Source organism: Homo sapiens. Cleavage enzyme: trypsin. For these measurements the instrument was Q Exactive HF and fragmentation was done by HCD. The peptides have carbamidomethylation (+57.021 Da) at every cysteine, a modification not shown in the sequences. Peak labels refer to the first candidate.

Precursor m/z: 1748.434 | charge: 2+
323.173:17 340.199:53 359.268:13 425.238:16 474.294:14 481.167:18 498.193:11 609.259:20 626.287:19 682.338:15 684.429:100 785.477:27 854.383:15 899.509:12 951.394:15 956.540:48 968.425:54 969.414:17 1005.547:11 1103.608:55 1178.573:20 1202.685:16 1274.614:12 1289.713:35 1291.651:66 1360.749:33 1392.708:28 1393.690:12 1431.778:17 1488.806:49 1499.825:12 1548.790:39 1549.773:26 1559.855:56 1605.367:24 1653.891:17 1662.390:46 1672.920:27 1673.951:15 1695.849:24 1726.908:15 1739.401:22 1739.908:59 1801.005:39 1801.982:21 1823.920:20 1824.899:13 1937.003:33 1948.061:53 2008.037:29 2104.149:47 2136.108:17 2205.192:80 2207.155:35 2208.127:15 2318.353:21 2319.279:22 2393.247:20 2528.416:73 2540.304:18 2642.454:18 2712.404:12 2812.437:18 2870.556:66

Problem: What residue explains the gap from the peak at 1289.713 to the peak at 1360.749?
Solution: A residue mass of 71.037, that of alanine (A), matches the observed gap of 71.036.

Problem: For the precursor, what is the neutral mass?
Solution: 3494.853 Da, the result of (m/z minus 1.00728) times 2.

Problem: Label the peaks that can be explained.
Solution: 359.27 [y3 +VIK], 474.29 [y4 +D], 684.43 [y6 +PL], 785.48 [y7 +T], 899.51 [y8 +N], 956.54 [y9 +G], 1103.61 [y10 +F], 1202.69 [y11 +V], 1289.71 [y12 +S], 1360.75 [y13 +A], 1431.78 [y14 +A], 1488.81 [y15 +G], 1559.86 [y16 +A], 1672.92 [y17 +I], 1801.01 [y19 +GA], 1948.06 [y20 +F], 2104.15 [y22 +GV], 2205.19 [y23 +T], 2528.42 [y26 +PLI], 2642.45 [y27 +N], 2870.56 [y29 +PM], 1499.83 [y30++ +K], 1605.37 [y32++ +PN], 1662.39 [y33++ +N], 498.19 [b5], 626.29 [b6 +K], 854.38 [b8 +PM], 968.43 [b9 +N], 1178.57 [b11 +PL], 1291.65 [b12 +I], 1392.71 [b13 +T], 1548.79 [b15 +GV], 1695.85 [b16 +F], 1823.92 [b18 +GA], 1937.00 [b19 +I], 2008.04 [b20 +A], 2136.11 [b22 +GA], 2207.16 [b23 +A], 2393.25 [b25 +SV], 2540.30 [b26 +F], 2812.44 [b29 +GNT], 1653.89 [y33-NH3++], 481.17 [b5-NH3], 609.26 [b6-NH3], 951.39 [b9-NH3], 1274.61 [b12-NH3], 1739.40 [prec-H2O++], 1739.91 [prec-NH3++], 340.20 [int PNK], 425.24 [int PLDV], 682.34 [int PNKPMN]

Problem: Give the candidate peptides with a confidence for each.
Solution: GDNPNKPMNPLITGVFGAIAGAASVFGNTPLDVIK, 99%

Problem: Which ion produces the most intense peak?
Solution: The ion observed at m/z 684.429 is y6. It represents the last 6 residues (PLDVIK), charge 1+.

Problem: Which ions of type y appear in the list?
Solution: y3, y4, y6, y7, y8, y9, y10, y11, y12, y13, y14, y15, y16, y17, y19, y20, y22, y23, y26, y27, y29, y30, y32 and y33.

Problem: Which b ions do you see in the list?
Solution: b5, b6, b8, b9, b11, b12, b13, b15, b16, b18, b19, b20, b22, b23, b25, b26 and b29.

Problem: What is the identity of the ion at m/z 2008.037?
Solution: m/z 2008.037, ion b20, the first 20 residues (GDNPNKPMNPLITGVFGAIA), charge 1+.